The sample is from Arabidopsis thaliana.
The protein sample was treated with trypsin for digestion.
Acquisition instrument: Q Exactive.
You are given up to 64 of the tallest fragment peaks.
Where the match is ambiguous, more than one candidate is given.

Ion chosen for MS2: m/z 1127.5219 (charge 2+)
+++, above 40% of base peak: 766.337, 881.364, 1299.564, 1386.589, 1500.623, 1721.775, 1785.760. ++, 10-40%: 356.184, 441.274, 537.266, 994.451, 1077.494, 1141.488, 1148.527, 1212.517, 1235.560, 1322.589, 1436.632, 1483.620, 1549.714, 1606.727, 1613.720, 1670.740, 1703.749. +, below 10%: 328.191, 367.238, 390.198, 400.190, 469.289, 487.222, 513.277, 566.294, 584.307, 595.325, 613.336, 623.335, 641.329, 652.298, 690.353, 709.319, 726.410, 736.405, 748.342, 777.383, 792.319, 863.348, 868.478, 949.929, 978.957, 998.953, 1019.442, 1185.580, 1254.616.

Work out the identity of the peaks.
1785.76 y18; 1500.62 y15; 1721.78 y18-CH4SO; 766.34 y8; 881.36 y9; 1386.59 y14; 1299.56 y13; 994.45 y10; 1436.63 y15-CH4SO; 1212.52 y12; 1322.59 y14-CH4SO; 1613.72 y16; 1670.74 y17; 1141.49 y11; 1235.56 y13-CH4SO; 1077.49 y11-CH4SO; 537.27 y5; 1549.71 y16-CH4SO; 1483.62 y15-NH3; 1148.53 y12-CH4SO; 390.20 y4; 652.30 y6; 709.32 y7; 584.31 b7; 566.29 b7-H2O; 613.34 a8; 949.93 y19++; 641.33 b8; 736.41 b9-H2O; 863.35 y9-H2O

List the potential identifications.
GLAGGLN(+0.98)GLNSSAM(+15.99)IDGGDFDGAK [firm]

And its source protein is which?
Protochlorophyllide reductase B, chloroplastic (PORB, P21218), residues 251 to 274 (shared; other genes: 1).

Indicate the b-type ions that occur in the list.
b7 and b8.

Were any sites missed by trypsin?
Missed sites: 0.

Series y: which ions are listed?
y4, y5, y6, y7, y8, y9, y10, y11, y12, y13, y14, y15, y16, y17, y18 and y19.